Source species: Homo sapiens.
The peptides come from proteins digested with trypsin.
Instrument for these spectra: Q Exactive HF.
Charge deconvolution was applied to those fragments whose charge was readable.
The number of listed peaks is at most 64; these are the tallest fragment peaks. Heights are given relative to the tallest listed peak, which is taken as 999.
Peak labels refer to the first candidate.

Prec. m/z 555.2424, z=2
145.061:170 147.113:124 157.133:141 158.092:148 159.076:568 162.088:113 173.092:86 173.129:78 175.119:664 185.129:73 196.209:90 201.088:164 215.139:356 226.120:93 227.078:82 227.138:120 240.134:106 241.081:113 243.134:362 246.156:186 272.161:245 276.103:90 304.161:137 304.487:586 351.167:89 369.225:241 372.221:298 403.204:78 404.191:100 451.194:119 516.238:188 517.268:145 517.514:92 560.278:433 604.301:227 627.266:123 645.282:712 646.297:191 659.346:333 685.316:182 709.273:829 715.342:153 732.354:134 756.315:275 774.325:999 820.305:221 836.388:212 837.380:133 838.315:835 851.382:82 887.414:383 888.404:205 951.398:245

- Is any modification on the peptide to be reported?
  Yes, oxidation on M7.

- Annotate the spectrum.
  175.12 [y1], 304.16 [y2], 451.19 [y3], 709.27 [y5], 838.32 [y6], 951.40 [y7], 159.08 [b2], 272.16 [b3], 158.09 [y1-NH3], 516.24 [y4-CH4SO], 645.28 [y5-CH4SO], 774.33 [y6-CH4SO], 820.31 [y6-H2O]

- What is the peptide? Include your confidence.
  SALEEEM[Oxidation]ER (very high)

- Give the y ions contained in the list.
  y1, y2, y3, y5, y6 and y7.

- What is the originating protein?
  Heme oxygenase 2 (HMOX2, P30519), residues 79 to 87.

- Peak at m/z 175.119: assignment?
  The annotation at m/z 175.119 is y1, which stands for the last residue (R), charge 1+.